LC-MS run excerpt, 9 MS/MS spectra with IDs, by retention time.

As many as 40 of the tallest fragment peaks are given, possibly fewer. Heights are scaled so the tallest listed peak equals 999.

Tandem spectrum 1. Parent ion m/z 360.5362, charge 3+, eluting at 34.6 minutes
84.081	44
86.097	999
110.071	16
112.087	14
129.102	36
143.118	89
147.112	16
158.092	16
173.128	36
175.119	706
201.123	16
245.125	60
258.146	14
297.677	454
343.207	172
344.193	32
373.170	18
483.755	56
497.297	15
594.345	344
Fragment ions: 175.119 y1; 497.297 y4; 594.345 y5; 297.677 y5++; 483.755 y9++; 201.123 b2; 258.146 b3; 158.092 y1-NH3; 173.128 a2; 373.170 internal SGID; 84.081 imm(K-NH3); 86.097 imm(L/I); 110.071 imm(H); 112.087 imm(R-NH3)
Peptide candidates:
1. ISGIDPGHKR: 0.99
Error: -1.5 ppm
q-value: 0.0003
Residues the ladder does not order: I4-D5, G7-K9

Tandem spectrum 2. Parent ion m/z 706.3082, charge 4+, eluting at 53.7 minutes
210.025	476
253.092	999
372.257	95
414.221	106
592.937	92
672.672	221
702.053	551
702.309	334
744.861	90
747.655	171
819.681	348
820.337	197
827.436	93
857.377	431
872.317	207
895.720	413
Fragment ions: 827.436 y7; 414.221 y7++; 744.861 y12++; 592.937 y14+++; 747.655 y18+++; 819.681 y20+++; 857.377 y21+++; 895.720 y22+++; 253.092 b2; 702.053 parent-NH3++++; 702.309 parent-NH3++++ isotope
Peptide candidates:
1. HDLSEGEYDQC(+57.02)HAC(+57.02)RHPINAQER: 0.90
Error: -0.3 ppm
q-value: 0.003
Residues the ladder does not order: S4-E5, G6-D9, Q10-C11, H12-H16, P17-R23

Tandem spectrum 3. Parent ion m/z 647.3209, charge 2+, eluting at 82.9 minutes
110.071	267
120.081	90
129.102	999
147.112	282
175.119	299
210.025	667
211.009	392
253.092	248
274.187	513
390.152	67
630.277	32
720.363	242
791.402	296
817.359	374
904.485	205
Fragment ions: 175.119 y1; 274.187 y2; 720.363 y6; 791.402 y7; 904.485 y8; 253.092 b2; 390.152 b3; 110.071 imm(H); 120.081 imm(F)
Peptide candidates:
1. DHHLAPFSDVR: 0.99
Error: +0.8 ppm
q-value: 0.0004
Residues the ladder does not order: D1-H2, P6-D9

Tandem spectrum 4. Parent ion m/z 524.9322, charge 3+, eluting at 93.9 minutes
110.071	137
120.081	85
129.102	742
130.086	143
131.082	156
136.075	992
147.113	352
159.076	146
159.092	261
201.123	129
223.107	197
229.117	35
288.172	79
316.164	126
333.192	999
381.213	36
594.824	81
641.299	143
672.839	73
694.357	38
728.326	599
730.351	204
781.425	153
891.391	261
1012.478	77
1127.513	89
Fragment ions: 147.113 y1; 333.192 y2; 694.357 y5; 672.839 y11++; 730.351 y12++; 229.117 b2; 129.102 y1-H2O; 130.086 y1-NH3; 316.164 y2-NH3; 201.123 a2; 110.071 imm(H); 120.081 imm(F); 159.092 imm(W)
Peptide candidates:
1. IDKEGQHAFVDWK: 0.90
Error: +1.0 ppm
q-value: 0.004
Residues the ladder does not order: K3-A8, F9-D11
Probable co-eluting peptide: ASYSMEFSK (2+, m/z 525.23): 159.076 b2; 381.213 y3; 641.299 y5; 728.326 y6; 891.391 y7

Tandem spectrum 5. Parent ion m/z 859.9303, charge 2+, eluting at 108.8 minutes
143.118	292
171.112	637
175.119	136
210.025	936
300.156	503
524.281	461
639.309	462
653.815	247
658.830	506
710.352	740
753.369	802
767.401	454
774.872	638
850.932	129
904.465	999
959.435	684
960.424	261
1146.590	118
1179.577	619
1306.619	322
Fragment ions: 175.119 y1; 524.281 y4; 639.309 y5; 767.401 y6; 904.465 y7; 1146.590 y9; 1306.619 y10; 653.815 y10++; 710.352 y11++; 774.872 y12++; 171.112 b2; 300.156 b3; 143.118 a2; 850.932 parent-H2O++
Peptide candidates:
1. GIELC(+57.02)ELHKDYVSR: 0.99
Error: +0.2 ppm
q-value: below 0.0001
Residues the ladder does not order: G1-I2, E6-L7, Y11-S13

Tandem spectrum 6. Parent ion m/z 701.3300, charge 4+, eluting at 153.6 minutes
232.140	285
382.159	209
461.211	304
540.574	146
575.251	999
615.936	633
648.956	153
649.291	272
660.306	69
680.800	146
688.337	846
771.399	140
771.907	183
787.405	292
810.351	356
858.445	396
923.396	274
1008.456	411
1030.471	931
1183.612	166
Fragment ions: 232.140 y2; 461.211 y5; 575.251 y6; 688.337 y7; 787.405 y8; 858.445 y9; 1183.612 y12; 382.159 b8++; 680.800 b13++; 810.351 b15++; 540.574 b15+++; 923.396 b17++; 615.936 b17+++; 648.956 b18+++; 1008.456 b19++; 649.291 b18+++ isotope
Peptide candidates:
1. HSDSGAAHFIAEHVC(+57.02)PEVAVINGGDGR: 0.90
Error: -1.1 ppm
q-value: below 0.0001
Residues the ladder does not order: H1-H8, F9-H13, V14-C15, P16-E17, G23-D25, G26-R27

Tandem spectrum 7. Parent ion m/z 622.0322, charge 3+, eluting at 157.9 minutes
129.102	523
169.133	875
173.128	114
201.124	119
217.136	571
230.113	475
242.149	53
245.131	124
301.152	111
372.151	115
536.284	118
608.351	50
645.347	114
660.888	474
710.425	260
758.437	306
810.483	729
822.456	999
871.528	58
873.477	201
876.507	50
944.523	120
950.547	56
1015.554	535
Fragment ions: 822.456 y8; 950.547 y9; 660.888 y13++; 710.425 y14++; 810.483 y16++; 245.131 b2; 217.136 a2; 173.128 internal SL-CO; 201.124 internal SL
Peptide candidates:
1. LMSLVSLGLKPSLHAAAR: 0.90
Error: -0.9 ppm
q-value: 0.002
Residues the ladder does not order: L1-M2, S3-L4, S6-L9, P11-R18

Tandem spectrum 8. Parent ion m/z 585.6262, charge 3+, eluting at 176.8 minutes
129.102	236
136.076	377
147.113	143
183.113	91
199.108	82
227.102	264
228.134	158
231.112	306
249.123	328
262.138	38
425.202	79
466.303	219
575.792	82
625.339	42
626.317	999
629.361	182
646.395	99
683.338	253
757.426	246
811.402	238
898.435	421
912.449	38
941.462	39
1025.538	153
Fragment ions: 147.113 y1; 262.138 y2; 425.202 y3; 912.449 y7; 1025.538 y8; 626.317 y10++; 683.338 y11++; 129.102 y1-H2O; 249.123 a2; 199.108 internal PE-CO; 227.102 internal PE; 228.134 internal IN; 136.076 imm(Y)
Peptide candidates:
1. EFINPEIDKLMYDK: 0.99
Error: -1.7 ppm
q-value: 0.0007
Residues the ladder does not order: E1-I3, P5-E6, D8-M11

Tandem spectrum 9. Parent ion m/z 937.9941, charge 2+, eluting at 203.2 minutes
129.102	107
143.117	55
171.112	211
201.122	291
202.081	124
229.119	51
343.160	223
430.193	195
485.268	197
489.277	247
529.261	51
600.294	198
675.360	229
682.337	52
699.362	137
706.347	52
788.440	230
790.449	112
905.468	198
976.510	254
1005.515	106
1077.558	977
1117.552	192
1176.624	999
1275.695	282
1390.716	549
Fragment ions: 790.449 y7; 905.468 y8; 976.510 y9; 1077.558 y10; 1176.624 y11; 1275.695 y12; 1390.716 y13; 171.112 b2; 485.268 b5; 600.294 b6; 699.362 b7; 129.102 y1-H2O; 682.337 b7-NH3; 143.117 a2; 201.122 internal VT; 202.081 internal SN; 229.119 internal LD; 343.160 internal NLD; 430.193 internal SNLD
Peptide candidates:
1. AVSNLDVVTADLQTAVMK: 0.90
Error: -4.4 ppm
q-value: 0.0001
Residues the ladder does not order: A1-V2, S3-L5, L12-K18

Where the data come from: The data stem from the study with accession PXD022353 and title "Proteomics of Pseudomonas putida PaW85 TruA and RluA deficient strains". Material from Pseudomonas putida KT2440 was analysed. Sample conditions: strain: PaW85 (KT2440 isogenic); material: whole cells; genotype: truA deletion; medium: M9 glucose + casamino acids; time: mid-log phase. For digestion, trypsin was used. Spectra from LTQ Orbitrap XL.